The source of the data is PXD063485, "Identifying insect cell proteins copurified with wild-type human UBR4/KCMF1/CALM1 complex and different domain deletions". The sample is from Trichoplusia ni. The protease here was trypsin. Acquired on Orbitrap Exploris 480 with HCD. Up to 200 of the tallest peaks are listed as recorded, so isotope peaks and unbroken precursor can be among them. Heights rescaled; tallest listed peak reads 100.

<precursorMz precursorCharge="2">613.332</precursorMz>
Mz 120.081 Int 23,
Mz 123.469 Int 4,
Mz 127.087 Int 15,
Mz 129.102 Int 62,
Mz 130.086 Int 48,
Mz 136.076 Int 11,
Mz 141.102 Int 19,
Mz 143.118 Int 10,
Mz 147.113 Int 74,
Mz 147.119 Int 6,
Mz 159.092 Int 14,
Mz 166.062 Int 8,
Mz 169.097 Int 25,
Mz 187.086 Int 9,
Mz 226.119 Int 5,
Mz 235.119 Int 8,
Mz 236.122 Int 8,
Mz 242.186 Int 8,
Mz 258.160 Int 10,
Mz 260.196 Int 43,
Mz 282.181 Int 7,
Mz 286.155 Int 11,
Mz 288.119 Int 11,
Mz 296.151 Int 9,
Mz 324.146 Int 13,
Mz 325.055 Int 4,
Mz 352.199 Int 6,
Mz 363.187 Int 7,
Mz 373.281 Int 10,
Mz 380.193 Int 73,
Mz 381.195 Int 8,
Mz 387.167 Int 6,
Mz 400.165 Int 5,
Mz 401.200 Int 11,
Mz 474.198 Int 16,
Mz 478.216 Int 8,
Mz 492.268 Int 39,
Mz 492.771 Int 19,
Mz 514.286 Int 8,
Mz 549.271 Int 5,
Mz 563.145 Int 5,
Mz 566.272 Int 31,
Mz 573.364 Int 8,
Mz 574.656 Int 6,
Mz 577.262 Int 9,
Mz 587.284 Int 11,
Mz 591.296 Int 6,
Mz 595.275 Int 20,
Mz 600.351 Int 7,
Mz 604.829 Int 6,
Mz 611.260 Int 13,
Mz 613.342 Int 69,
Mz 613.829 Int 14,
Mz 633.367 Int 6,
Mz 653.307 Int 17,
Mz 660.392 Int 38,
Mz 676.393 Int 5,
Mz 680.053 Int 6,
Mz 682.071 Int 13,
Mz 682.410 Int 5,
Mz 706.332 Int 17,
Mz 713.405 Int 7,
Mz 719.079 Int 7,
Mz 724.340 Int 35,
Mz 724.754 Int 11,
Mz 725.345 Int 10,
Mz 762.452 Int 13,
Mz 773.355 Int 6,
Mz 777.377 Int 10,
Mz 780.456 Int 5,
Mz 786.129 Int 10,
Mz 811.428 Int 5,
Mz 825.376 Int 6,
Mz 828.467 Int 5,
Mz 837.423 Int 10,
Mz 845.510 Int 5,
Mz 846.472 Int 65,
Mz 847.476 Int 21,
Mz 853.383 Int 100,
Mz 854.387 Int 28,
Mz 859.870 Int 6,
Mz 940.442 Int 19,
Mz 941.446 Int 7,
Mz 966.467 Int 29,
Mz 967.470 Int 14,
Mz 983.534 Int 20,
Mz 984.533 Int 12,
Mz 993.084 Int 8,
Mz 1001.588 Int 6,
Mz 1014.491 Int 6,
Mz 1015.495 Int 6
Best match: [Acetyl]-SIHWSAEILK (near certain)
Modified residues: acetylation on the N-terminus
Chemical formula: C57H88N14O16
Calculated monoisotopic mass: 1224.6503 Da
Bonds covered: 8 of 9
Protein match: GATOR complex protein WDR59 (LOC113493264, A0A7E5VFD9)
Position in protein: 2-11
Taxon: Trichoplusia ni
Precursor neutral mass: 1224.649 Da
Stretches of unproven order: S1-I2
Explained peaks: 129.102 -> y1-18, 130.086 -> y1-17, 147.113 -> y1, 159.092 -> immonium W, 242.186 -> y2-18, 260.196 -> y2, 288.119 -> SAE internal, 296.151 -> HW-28 internal, 324.146 -> HW internal, 352.199 -> a3, 373.281 -> y3, 380.193 -> b3, 381.195 -> b3+i, 401.200 -> SAEI internal, 474.198 -> WSAE internal, 492.268 -> y8^2, 492.771 -> y8^2+i, 566.272 -> b4, 573.364 -> y5, 653.307 -> b5, 660.392 -> y6, 706.332 -> b6-18, 724.340 -> b6, 725.345 -> b6+i, 828.467 -> y7-18, 846.472 -> y7, 847.476 -> y7+i, 853.383 -> b7, 854.387 -> b7+i, 966.467 -> b8, 967.470 -> b8+i, 983.534 -> y8, 984.533 -> y8+i